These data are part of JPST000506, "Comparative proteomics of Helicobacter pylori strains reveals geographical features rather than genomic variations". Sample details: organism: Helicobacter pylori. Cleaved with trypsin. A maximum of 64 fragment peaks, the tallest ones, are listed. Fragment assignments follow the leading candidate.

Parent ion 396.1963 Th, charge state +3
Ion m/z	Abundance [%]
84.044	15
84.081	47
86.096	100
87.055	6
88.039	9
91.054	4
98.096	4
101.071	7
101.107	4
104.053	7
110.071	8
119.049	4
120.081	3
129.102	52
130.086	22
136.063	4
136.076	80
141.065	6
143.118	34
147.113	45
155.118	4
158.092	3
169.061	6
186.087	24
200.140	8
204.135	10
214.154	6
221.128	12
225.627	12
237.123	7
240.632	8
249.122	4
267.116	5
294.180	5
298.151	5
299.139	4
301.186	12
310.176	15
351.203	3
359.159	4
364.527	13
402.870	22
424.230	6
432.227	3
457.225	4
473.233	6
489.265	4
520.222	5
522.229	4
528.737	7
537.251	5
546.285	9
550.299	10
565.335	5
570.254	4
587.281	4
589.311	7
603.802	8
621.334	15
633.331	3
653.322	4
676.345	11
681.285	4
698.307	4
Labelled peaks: 147.113 = y1 | 310.176 = y2 | 237.123 = y3²⁺ | 587.281 = y4 | 537.251 = y8²⁺ | 129.102 = y1-H2O | 130.086 = y1-NH3 | 570.254 = y4-NH3 | 698.307 = y5-NH3 | 528.737 = y8-NH3²⁺ | 359.159 = int. KDD | 84.044 = immonium Q-NH3 | 84.081 = immonium K-NH3 | 86.096 = immonium L/I | 87.055 = immonium N | 88.039 = immonium D | 101.071 = immonium Q | 101.107 = immonium K | 136.076 = immonium Y
Leading candidate: IKDDQNYYK
Match confidence: almost certain
Elemental formula: C53H79N13O18
Theoretical neutral mass: 1185.5666 Da
Precursor mass error: +0.4 ppm
Matched intensity: 56%
Bonds covered: 5 of 8
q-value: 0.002
Measured neutral mass: 1185.567 Da
Order not shown by the fragments: K2-Q5